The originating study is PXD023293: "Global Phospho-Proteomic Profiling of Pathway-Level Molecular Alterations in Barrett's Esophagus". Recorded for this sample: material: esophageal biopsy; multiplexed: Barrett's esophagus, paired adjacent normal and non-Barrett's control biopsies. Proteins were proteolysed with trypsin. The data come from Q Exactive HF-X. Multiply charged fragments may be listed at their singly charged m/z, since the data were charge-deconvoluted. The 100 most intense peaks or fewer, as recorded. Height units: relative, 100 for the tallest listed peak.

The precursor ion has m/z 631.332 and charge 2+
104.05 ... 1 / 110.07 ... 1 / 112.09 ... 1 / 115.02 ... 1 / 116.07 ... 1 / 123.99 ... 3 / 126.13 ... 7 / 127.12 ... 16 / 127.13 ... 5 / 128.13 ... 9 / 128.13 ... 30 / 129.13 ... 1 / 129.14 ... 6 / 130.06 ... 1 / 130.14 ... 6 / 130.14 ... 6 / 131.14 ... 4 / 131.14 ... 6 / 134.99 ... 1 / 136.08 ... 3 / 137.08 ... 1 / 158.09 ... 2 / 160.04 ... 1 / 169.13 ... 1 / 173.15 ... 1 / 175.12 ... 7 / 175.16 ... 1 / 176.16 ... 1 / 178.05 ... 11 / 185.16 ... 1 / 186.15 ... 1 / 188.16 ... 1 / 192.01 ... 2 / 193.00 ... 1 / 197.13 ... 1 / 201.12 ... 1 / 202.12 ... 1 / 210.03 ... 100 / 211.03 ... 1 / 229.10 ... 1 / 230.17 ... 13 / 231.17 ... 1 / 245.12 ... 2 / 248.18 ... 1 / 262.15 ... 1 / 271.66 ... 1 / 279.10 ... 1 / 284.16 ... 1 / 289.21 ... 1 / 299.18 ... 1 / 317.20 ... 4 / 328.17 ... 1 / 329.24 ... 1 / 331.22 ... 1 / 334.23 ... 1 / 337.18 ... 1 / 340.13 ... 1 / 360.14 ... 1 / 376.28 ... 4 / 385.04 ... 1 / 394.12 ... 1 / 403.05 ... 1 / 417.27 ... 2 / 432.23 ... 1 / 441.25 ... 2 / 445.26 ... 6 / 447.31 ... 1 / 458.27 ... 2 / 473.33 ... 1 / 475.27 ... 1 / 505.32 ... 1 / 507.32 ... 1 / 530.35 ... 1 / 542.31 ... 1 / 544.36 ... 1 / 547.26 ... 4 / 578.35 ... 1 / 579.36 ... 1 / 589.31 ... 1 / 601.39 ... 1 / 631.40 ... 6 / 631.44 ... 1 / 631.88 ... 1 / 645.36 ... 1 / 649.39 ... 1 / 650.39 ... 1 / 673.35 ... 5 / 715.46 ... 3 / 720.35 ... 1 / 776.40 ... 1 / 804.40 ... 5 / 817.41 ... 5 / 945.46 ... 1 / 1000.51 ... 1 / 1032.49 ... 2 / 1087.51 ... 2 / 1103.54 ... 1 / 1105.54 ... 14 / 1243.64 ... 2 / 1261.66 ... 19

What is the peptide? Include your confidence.
#1 (tmt)-SQPMMPVSR [0.99]

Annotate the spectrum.
  128.13 tag reporter
  1261.66 precursor+
  127.12 tag reporter
  230.17 tag ion
  128.13 tag reporter
  175.12 y1+
  126.13 tag reporter
  130.14 tag reporter
  131.14 tag reporter
  130.14 tag reporter
  129.14 tag reporter
  445.26 b2+
  127.13 tag reporter
  817.41 y7+
  673.35 b4+
  804.40 b5+
  131.14 tag reporter
  317.20 b1+
  441.25 y4-NH3+
  458.27 y4+
  417.27 a2+
  158.09 y1-NH3+
  245.12 y2-NH3+
  289.21 a1+
  776.40 a5+
  104.05 immonium M
  645.36 a4+
  262.15 y2+
  945.46 y8+
  112.09 immonium R-NH3
  589.31 y5+
  231.17 tag ion isotope
  1000.51 b7+
  129.13 tag reporter
  720.35 y6+
  542.31 b3+